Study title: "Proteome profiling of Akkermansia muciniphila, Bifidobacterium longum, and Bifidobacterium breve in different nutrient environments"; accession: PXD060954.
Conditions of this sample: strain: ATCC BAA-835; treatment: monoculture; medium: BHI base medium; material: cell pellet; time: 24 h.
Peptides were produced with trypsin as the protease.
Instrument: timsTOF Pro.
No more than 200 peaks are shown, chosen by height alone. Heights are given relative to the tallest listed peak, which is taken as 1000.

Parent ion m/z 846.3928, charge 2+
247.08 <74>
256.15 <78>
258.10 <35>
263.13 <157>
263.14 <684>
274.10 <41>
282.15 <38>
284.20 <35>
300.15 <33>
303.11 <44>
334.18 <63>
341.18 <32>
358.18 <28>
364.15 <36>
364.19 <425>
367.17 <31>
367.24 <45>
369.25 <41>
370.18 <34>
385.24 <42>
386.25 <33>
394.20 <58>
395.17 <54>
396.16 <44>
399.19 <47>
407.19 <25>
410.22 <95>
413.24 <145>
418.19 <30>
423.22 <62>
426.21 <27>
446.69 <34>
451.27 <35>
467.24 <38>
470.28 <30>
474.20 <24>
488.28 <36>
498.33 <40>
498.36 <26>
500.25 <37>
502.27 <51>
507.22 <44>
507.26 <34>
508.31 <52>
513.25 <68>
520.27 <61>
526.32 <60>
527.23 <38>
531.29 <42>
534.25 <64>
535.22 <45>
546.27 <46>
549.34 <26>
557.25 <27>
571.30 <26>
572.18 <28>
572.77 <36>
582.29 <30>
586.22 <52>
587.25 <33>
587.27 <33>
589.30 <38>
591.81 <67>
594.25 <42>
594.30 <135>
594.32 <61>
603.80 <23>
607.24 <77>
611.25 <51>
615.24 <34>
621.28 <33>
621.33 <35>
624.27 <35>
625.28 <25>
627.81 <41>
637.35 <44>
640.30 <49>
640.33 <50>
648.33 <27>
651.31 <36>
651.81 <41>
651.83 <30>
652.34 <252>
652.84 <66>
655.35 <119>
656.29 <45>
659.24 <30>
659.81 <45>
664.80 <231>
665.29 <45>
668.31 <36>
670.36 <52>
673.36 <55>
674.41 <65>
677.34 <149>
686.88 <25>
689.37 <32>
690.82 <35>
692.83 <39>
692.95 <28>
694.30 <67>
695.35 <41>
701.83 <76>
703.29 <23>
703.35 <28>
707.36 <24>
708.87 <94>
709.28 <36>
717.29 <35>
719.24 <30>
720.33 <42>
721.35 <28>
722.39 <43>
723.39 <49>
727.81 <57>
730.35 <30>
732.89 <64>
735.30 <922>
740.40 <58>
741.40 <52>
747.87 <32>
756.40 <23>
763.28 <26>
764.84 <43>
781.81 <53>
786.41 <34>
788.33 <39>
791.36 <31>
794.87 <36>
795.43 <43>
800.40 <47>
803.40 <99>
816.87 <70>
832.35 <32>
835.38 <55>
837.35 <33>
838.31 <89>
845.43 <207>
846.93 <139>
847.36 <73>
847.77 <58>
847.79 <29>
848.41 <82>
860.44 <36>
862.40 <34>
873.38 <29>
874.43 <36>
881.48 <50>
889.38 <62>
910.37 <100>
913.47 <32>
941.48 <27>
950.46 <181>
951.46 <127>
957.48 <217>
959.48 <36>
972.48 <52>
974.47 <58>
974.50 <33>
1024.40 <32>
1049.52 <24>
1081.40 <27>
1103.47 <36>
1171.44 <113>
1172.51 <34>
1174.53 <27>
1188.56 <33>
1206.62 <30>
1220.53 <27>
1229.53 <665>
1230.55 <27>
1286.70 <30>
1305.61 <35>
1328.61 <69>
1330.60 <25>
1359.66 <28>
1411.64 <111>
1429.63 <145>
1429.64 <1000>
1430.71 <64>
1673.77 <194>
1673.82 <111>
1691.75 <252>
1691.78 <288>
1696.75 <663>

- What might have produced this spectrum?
  HGAEPDQPGPWGVTPF, confident, 99%

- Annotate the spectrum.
  1429.64 b14, 735.30 b7, 263.14 y2, 1229.53 b12, 364.19 y3, 1691.78 precursor, 664.80 b13 2+, 957.48 y9, 594.30 int(PGPWGV), 1411.64 b14-H2O, 803.40 y7, 607.24 b6, 1328.61 b13, 889.38 b9, 520.27 y5, 395.17 b4, 502.27 y5-H2O, 656.29 b13-NH3 2+, 860.44 y8, 717.29 b7-H2O, 1172.51 b11, 832.35 b8, 367.17 a4